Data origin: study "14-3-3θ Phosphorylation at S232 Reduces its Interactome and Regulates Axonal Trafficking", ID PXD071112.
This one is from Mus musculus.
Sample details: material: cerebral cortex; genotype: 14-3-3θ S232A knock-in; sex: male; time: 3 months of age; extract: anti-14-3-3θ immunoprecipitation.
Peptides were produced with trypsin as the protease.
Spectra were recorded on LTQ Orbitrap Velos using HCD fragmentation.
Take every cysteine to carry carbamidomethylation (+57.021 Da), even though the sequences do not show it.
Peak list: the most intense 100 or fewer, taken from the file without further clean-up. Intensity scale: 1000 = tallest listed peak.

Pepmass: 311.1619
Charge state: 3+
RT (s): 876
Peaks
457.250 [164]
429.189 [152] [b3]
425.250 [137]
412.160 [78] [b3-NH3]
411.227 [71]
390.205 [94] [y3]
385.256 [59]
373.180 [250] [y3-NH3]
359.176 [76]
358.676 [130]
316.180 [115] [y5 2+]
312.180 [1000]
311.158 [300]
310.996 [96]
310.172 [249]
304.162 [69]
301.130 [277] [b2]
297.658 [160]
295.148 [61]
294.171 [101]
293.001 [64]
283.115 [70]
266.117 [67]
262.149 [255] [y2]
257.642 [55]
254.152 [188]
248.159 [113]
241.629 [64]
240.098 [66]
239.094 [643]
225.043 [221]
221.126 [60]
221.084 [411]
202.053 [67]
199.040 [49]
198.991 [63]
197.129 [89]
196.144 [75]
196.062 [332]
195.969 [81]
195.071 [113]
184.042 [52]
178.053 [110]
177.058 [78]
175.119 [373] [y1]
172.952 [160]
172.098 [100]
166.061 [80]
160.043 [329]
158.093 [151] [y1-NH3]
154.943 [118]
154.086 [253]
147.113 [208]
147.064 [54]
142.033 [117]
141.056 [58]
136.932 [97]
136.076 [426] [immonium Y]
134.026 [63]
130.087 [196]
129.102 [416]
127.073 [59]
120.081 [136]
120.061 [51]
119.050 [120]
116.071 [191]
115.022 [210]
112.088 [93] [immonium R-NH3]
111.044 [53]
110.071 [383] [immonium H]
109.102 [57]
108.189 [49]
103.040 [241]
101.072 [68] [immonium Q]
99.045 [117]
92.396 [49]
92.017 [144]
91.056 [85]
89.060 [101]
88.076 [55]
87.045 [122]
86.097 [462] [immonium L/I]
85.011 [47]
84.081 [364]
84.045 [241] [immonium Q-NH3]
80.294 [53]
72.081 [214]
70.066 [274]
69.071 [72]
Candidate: YHQLQSR
Confidence: high
Mods: none
Elemental formula: C40H62N14O12
Calculated mass: 930.4672 Da
Precursor error: -3.5 ppm
Cleavages seen: 5 of 6
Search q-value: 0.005
Source protein: SLIT-ROBO Rho GTPase-activating protein 3 (Srgap3, Q812A2)
Protein positions: 359-365